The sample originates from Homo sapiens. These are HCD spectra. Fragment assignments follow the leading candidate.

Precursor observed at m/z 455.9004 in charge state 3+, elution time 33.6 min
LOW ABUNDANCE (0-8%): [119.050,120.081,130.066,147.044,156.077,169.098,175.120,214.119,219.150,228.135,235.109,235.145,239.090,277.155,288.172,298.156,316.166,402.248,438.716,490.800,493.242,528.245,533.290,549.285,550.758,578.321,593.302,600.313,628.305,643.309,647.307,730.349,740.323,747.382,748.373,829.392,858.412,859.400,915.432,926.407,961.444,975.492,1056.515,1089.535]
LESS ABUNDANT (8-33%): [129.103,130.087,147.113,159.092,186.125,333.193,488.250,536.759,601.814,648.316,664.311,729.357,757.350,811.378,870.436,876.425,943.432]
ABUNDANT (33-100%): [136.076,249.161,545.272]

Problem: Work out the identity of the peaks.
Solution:
147.113: y(1) +K
333.193: y(2) +W
747.382: y(5) +REE
876.425: y(6) +E
438.716: y(6)^2
975.492: y(7) +V
488.250: y(7)^2
1089.535: y(8) +N
545.272: y(8)^2
601.814: y(9)^2 +I
277.155: b(2) +YI
129.103: y(1)-H2O
130.087: y(1)-NH3
316.166: y(2)-NH3
730.349: y(5)-NH3
858.412: y(6)-H2O
859.400: y(6)-NH3
536.759: y(8)-NH3^2
593.302: y(9)-NH3^2
249.161: a(2)
186.125: NV-CO internal
214.119: NV internal
228.135: IN internal
136.076: immonium Y
159.092: immonium W

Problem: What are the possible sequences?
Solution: YINVEREEWK
Confidence in the match: confident, 99%

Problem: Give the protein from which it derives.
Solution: Eukaryotic initiation factor 4A-I (EIF4A1, P60842), residues 250 to 259; the same sequence is also encoded elsewhere (other genes: 1).

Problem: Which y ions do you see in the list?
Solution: y1, y2, y5, y6, y7, y8 and y9.

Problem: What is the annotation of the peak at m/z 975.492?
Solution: The signal at m/z 975.492 corresponds to y(7), namely the last 7 residues (VEREEWK), charge 1+.